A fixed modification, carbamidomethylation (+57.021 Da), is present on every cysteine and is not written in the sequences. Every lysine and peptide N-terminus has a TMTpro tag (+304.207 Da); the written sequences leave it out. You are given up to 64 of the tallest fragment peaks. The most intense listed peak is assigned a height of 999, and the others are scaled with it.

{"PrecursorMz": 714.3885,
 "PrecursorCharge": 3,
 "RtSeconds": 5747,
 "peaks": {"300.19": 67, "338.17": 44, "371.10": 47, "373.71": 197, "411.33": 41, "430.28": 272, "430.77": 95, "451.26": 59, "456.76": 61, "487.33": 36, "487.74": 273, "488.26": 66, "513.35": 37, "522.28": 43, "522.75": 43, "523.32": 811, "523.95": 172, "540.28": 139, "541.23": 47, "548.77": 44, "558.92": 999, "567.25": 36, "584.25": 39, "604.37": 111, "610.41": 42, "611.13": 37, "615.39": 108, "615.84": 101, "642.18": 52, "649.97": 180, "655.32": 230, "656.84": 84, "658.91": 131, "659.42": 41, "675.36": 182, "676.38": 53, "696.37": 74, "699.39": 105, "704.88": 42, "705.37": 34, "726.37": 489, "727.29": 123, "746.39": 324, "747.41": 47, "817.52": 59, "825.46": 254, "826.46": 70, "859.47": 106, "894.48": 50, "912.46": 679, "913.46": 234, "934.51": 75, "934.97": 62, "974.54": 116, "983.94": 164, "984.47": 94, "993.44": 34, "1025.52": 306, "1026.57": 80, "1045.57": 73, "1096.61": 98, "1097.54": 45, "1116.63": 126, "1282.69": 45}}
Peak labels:
411.33 y3 +HVR
540.28 y4 +E
655.32 y5 +D
726.37 y6 +A
825.46 y7 +V
912.46 y8 +S
456.76 y8^2+
1025.52 y9 +L
1096.61 y10 +A
548.77 y10^2+
584.25 y11^2+ +A
1282.69 y12 +D
604.37 b3 +EGL
675.36 b4 +A
746.39 b5 +A
373.71 b5^2+
859.47 b6 +L
430.28 b6^2+
974.54 b7 +D
487.74 b7^2+
1045.57 b8 +A
1116.63 b9 +A
558.92 b9^2+
615.39 b10^2+ +L
658.91 b11^2+ +S
934.51 b16^2+
983.94 b17^2+ +V
522.28 y4-18
894.48 y8-18
649.97 b11-18^2+
699.39 b12-18^2+
523.32 b8^2+ or y4-17
541.23 y4 isotope
676.38 b4 isotope
727.29 y6 isotope
747.41 b5 isotope
826.46 y7 isotope
913.46 y8 isotope
1026.57 y9 isotope
1097.54 y10 isotope
Peptide matches:
#1 EGLAALDAALSVADEHVR	secure
Modified residues: only the fixed ones | Molecular formula: C86[13C]7H154N24[15N]2O31 | Monoisotopic mass: 2140.1449 Da | Precursor error: -0.6 ppm | Bonds covered: 15 of 17 | Protein match: Adenosylmethionine-8-amino-7-oxononanoate aminotransferase (KY5_4278, A0A291QCQ7) | Location: 434-451 | Species: Streptomyces formicae | Observed mass: 2140.144 Da | Stretches of unproven order: E1-L3

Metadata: Organism(s): Streptomyces formicae. Experimental condition: material: whole-cell biomass; medium: SFM agar; time: 5 days growth. Proteins were subjected to digestion with trypsin. Acquisition details: instrument Orbitrap Eclipse, fragmentation CID. Fragment tolerance: 0.5 m/z.